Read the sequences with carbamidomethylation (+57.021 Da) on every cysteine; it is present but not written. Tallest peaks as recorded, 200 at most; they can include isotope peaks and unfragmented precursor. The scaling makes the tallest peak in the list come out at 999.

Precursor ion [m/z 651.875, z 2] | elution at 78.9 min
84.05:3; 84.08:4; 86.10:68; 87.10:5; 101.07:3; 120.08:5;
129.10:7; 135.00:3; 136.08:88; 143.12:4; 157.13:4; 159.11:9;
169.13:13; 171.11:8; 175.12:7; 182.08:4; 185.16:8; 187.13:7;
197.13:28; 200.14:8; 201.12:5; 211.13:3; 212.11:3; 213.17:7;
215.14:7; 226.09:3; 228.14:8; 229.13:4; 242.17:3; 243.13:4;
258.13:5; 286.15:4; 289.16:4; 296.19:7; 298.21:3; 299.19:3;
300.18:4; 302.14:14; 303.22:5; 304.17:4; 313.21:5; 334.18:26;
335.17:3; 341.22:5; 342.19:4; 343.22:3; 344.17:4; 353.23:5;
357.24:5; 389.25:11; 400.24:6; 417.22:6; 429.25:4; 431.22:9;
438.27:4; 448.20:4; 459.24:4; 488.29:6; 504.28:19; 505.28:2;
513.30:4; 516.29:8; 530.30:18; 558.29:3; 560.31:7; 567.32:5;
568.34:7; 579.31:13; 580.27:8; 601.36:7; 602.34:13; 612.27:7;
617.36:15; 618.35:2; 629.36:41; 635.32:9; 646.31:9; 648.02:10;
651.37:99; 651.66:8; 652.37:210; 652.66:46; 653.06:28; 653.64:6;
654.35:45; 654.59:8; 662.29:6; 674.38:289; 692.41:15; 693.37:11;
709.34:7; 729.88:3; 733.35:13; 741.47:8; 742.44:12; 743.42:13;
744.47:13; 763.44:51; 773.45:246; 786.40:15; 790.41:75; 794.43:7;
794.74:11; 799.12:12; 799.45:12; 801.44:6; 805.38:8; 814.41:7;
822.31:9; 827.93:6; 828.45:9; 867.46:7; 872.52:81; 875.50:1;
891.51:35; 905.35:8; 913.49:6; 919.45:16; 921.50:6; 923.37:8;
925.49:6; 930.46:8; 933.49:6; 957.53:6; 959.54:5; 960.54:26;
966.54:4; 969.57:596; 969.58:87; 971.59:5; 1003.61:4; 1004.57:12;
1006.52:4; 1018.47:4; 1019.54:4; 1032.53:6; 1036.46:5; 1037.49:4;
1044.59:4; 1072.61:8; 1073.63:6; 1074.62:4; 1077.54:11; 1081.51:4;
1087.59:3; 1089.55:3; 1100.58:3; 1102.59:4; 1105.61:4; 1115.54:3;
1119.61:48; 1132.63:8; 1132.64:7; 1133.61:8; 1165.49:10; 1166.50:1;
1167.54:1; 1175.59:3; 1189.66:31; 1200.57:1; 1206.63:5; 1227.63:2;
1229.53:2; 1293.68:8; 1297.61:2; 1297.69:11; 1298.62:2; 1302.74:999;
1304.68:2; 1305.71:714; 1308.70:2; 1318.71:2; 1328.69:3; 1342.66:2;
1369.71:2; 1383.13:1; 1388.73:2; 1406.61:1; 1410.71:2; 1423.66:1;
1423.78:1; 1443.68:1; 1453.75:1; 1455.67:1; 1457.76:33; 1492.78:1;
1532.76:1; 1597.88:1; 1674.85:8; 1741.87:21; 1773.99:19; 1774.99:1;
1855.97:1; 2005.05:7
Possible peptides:
1. IGYPVVGIDTLR [0.50]
2. LGYPVVGIDTLR [0.50]
Neutral mass: 1301.735 Da
Interpreted peaks (first sequence): Imm-L/I 86.10; Imm-L/I isotope 87.10; Imm-Y 136.08; a2 143.12; b2 171.11; y1 175.12; b3 334.18; y3 389.25; b4 431.22; y4 504.28; y4 isotope 505.28; b5 530.30; y5 617.36; b6 629.36; y6 674.38; y7 773.45; y8 872.52; y9 969.57; y10 1132.63; y11 1189.66; parent 1302.74

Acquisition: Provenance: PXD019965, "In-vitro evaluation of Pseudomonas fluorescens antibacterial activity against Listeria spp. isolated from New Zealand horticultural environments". Species of origin: Pseudomonas fluorescens. Enzymatic digestion was performed using trypsin. Measurements were performed with TripleTOF 6600 as the instrument.